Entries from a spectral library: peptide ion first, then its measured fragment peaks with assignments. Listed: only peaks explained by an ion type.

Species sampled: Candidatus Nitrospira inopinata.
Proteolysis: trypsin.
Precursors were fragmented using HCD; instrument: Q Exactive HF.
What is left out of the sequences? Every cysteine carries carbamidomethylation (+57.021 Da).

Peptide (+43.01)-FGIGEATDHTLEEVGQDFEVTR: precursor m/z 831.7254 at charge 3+
(175.119, 237) = y1
(191.082, 243) = b1
(248.104, 549) = b2
(276.167, 156) = y2
(333.193, 257) = a3
(361.187, 149) = b3
(375.236, 154) = y3
(504.279, 156) = y4
(651.347, 416) = y5
(766.375, 386) = y6
(894.426, 187) = y7
(951.455, 1000) = y8
(1050.525, 236) = y9
(1057.987, 153) = y19-H2O++
(1066.992, 318) = y19++
(1152.046, 97) = y21++
(1179.564, 133) = y10
(1308.607, 207) = y11
(1314.596, 87) = b12
(1421.697, 125) = y12
(1443.643, 180) = b13
(1522.744, 119) = y13
Certainty: probable

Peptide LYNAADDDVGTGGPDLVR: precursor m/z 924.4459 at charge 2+
(129.103, 135) = int(VG-CO)
(136.076, 357) = imm Y
(157.098, 88) = int(VG)
(158.093, 109) = y1-NH3
(175.119, 365) = y1
(186.088, 159) = int(NA)
(249.160, 409) = a2
(257.125, 105) = int(NAA)
(274.188, 79) = y2
(277.155, 284) = b2
(278.114, 181) = int(YN)
(349.151, 117) = int(YNA)
(387.272, 272) = y3
(391.198, 310) = b3
(462.236, 112) = b4
(599.353, 92) = y5
(656.374, 115) = y6
(713.395, 307) = y7
(814.444, 167) = y8
(871.465, 1000) = y9
(970.533, 400) = y10
(1085.561, 290) = y11
(1200.589, 295) = y12
(1315.615, 551) = y13
(1386.653, 511) = y14
(1457.690, 258) = y15
(1571.733, 151) = y16
Certainty: confident

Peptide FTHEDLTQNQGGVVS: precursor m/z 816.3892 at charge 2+
(205.119, 777) = y2
(214.119, 475) = int(GGV)
(243.109, 587) = int(QN)
(543.749, 291) = b9++
(627.774, 290) = b11-NH3++
(630.252, 648) = b5
(636.287, 588) = b11++
(655.792, 291) = b12-H2O++
(656.285, 553) = b12-NH3++
(664.798, 392) = b12++
(743.337, 850) = b6
(826.376, 445) = b7-H2O
(844.384, 518) = b7
(954.437, 339) = b8-H2O
(972.443, 551) = b8
(1086.485, 532) = b9
(1214.542, 421) = b10
(1328.591, 1000) = b12
(1427.657, 322) = b13
Certainty: confident